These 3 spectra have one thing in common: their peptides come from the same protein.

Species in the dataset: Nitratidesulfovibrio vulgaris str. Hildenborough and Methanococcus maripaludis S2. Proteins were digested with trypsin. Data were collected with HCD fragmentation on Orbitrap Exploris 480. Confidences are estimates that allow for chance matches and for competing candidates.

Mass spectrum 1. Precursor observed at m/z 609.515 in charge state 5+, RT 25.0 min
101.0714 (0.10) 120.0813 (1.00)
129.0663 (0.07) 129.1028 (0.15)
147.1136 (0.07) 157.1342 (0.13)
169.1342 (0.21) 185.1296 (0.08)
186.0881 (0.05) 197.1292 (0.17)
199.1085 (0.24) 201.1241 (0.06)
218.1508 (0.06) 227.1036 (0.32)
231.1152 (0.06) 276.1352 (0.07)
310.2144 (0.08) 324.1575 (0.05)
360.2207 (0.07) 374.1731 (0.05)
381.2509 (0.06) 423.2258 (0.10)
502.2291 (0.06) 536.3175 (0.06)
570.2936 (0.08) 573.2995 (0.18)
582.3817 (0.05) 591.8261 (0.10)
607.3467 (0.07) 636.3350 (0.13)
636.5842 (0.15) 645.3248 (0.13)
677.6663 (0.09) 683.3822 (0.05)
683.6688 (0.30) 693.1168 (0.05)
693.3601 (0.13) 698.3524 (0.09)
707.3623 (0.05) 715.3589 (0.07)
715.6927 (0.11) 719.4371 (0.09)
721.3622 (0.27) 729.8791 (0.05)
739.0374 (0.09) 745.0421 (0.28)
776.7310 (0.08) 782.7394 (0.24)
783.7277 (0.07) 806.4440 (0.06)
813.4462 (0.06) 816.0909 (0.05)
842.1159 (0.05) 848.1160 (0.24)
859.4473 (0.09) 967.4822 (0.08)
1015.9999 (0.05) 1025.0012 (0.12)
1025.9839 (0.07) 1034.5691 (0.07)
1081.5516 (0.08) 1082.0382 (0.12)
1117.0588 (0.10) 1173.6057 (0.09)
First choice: GAFPEPVLALDTDYRTDGKYDHHKVAK
Confidence in the match: 99%
Other possibilities: none
Marked peaks: a2 (101.0714); imm(F) (120.0813); b2 (129.0663); y1-18 (129.1028); y1 (147.1136); internal LA-28 (157.1342); internal PV-28 (169.1342); internal LA (185.1296); internal PV (197.1292); internal PE-28 (199.1085); y2-17 (201.1241); y2 (218.1508); internal PE (227.1036); b3 (276.1352); internal PVL (310.2144); internal PEP (324.1575); y6^2 (360.2207); internal FPE (374.1731); internal PVLA (381.2509); internal PEPV (423.2258); b5 (502.2291); y14^3 (573.2995); y5 (582.3817); y10^2 (591.8261); internal PEPVLA (607.3467); y16^3 (645.3248); y17^3 (683.6688); b7 (698.3524); y6 (719.4371); y18^3 (721.3622); y19^3 (745.0421); y20^3 (782.7394); y22^3 (848.1160); y14^2 (859.4473); y16^2 (967.4822); y17-18^2 (1015.9999); y17^2 (1025.0012); y18^2 (1081.5516); y19^2 (1117.0588); y20^2 (1173.6057)

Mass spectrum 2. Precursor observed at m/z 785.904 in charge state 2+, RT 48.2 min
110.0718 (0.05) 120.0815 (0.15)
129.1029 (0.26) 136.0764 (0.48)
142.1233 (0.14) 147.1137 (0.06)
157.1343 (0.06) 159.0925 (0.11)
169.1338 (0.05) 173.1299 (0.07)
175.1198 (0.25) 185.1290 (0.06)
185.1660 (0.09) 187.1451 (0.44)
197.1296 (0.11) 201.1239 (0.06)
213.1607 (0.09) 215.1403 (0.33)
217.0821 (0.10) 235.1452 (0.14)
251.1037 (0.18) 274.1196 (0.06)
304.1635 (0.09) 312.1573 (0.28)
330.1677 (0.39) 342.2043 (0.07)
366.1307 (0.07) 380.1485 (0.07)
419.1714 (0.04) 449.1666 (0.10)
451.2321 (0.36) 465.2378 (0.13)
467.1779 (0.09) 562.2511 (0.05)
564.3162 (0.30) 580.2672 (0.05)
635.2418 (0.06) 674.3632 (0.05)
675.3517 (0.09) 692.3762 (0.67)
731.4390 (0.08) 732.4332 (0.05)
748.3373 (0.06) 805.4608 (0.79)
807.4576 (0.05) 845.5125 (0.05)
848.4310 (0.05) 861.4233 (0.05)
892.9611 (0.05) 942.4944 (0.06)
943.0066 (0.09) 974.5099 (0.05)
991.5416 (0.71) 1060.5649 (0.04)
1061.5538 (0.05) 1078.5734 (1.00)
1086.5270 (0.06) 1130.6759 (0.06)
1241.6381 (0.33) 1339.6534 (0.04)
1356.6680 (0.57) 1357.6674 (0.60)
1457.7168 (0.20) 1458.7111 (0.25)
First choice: ITDYSWLQIFER
Confidence in the match: 99%
Other possibilities: none
Marked peaks: imm(F) (120.0815); imm(Y) (136.0764); imm(W) (159.0925); y1 (175.1198); a2 (187.1451); b2-18 (197.1296); b2 (215.1403); internal TD (217.0821); internal YS (251.1037); internal SW (274.1196); y2 (304.1635); b3-18 (312.1573); b3 (330.1677); internal DYS (366.1307); internal TDY (380.1485); y3 (451.2321); internal TDYS (467.1779); b5-18 (562.2511); y4 (564.3162); b5 (580.2672); y5-18 (674.3632); y5-17 (675.3517); y5 (692.3762); b6-18 (748.3373); y6 (805.4608); b7-18 (861.4233); y7-17 (974.5099); y7 (991.5416); y8-18 (1060.5649); y8-17 (1061.5538); y8 (1078.5734); y9 (1241.6381); y10 (1356.6680); y10 iso1 (1357.6674); y11 (1457.7168); y11 iso1 (1458.7111)

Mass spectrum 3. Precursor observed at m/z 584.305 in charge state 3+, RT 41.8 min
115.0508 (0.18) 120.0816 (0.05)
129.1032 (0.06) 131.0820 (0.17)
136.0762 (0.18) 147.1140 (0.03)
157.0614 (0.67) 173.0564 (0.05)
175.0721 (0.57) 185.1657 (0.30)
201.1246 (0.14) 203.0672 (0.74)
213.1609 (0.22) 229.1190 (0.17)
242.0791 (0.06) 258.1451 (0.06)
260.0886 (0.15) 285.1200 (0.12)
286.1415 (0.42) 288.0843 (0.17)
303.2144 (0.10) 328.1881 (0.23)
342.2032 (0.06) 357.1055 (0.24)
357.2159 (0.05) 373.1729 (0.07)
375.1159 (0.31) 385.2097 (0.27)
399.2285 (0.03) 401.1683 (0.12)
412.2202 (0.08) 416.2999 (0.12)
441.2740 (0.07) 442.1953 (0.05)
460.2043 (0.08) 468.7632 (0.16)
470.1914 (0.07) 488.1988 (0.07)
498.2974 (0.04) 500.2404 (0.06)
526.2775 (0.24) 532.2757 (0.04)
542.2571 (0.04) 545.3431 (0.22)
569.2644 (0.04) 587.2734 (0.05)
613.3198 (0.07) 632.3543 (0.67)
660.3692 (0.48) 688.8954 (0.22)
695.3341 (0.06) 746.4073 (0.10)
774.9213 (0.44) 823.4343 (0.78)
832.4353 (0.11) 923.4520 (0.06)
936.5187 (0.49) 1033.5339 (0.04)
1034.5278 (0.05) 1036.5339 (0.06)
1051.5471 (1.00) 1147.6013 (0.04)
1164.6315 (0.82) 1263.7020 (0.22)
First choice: SDGDIVLDLYDEIRK
Confidence in the match: 99%
Other possibilities: none
Marked peaks: y1-18 (129.1032); imm(Y) (136.0762); y1 (147.1140); internal DG (173.0564); a2 (175.0721); internal IV-28 (185.1657); internal DI-28 (201.1246); b2 (203.0672); internal IV (213.1609); internal DI (229.1190); b3-18 (242.0791); b3 (260.0886); internal GDI (286.1415); internal DGD (288.0843); y2 (303.2144); internal DIV (328.1881); internal LDL (342.2032); b4-18 (357.1055); b4 (375.1159); internal GDIV (385.2097); internal DGDI (401.1683); y6^2 (412.2202); y3 (416.2999); internal DIVL (441.2740); a5 (460.2043); y7^2 (468.7632); b5-18 (470.1914); b5 (488.1988); y8^2 (526.2775); y4 (545.3431); b6-18 (569.2644); b6 (587.2734); y10^2 (632.3543); y5 (660.3692); y11^2 (688.8954); y12^2 (746.4073); y13^2 (774.9213); y6 (823.4343); y14^2 (832.4353); y7 (936.5187); y8-18 (1033.5339); y8-17 (1034.5278); y8 (1051.5471); y9-17 (1147.6013); y9 (1164.6315); y10 (1263.7020)

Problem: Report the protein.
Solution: Formate dehydrogenase, alpha subunit, selenocysteine-containing (fdnG-2, Q728X0, Nitratidesulfovibrio vulgaris).

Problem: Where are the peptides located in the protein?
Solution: ITDYSWLQIFER (527-538), SDGDIVLDLYDEIRK (639-653), GAFPEPVLALDTDYRTDGKYDHHKVAK (660-686).

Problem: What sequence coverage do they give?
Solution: covered=54; length=1003 residues; coverage=5%